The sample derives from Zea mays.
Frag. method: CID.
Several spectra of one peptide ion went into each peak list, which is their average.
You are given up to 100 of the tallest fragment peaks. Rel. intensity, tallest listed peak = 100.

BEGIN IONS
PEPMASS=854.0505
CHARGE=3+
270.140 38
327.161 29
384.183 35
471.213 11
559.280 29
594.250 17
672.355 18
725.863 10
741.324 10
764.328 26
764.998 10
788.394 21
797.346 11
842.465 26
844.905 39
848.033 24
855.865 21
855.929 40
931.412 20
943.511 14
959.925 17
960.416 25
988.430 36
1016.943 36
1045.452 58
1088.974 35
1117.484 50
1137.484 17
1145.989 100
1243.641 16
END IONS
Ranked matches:
  [Acetyl]-AGVGGSGGGGGDDAEMGGWTGLLHSSTK 90%
Elemental formula: C105H162N32O41S | Explained intensity: 80%
Peak assignments: {"b3": 270.140, "b4": 327.161, "b5": 384.183, "b6": 471.213, "y5": 559.280, "y6": 672.355, "y25(3+)": 764.328, "y26(3+)": 797.346, "y8": 842.465, "precursor-18(3+)": 848.033, "y18(2+)": 931.412, "y9": 943.511, "y19(2+)": 959.925, "y19(2+) isotope": 960.416, "y20(2+)": 988.430, "y21(2+)": 1016.943, "y22(2+)": 1045.452, "y23(2+)": 1088.974, "y24(2+)": 1117.484, "y25-17(2+)": 1137.484, "y25(2+)": 1145.989, "y12": 1243.641}